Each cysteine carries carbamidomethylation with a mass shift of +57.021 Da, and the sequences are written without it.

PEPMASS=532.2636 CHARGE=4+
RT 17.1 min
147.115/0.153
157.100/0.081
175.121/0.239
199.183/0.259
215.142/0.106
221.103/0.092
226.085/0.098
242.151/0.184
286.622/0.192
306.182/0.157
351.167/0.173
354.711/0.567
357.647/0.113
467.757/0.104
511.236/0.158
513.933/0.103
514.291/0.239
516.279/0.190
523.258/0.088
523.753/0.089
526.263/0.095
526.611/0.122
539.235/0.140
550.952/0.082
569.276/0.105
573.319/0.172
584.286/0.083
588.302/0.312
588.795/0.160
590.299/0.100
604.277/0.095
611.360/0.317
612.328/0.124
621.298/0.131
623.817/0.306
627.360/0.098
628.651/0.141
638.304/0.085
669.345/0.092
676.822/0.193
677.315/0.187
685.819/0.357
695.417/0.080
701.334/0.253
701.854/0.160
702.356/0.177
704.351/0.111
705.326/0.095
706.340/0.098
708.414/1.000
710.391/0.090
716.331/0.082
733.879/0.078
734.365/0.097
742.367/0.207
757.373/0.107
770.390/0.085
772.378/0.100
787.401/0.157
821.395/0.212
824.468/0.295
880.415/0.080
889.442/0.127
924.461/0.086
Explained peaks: y1 (175.12) | y4 (514.29) | y5 (611.36) | y5(2+) (306.18) | y6 (708.41) | y6(2+) (354.71) | y11(2+) (588.30) | y12(2+) (623.82) | y14(2+) (701.85) | y15(2+) (770.39) | y15(3+) (513.93) | y17(3+) (590.30) | y18(3+) (628.65) | b8 (880.42) | b2-NH3 (226.09) | y14(2+) 13C (702.36)
Plausible peptides:
- NQDTQHGVAN[Deamidated]GASHPPPLER - leaning
Neutral mass: 2125.025 Da

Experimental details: Sample: Homo sapiens. Sample conditions: strain: HK-2; material: cells. Protease: trypsin. Instrument: Q Exactive, HCD.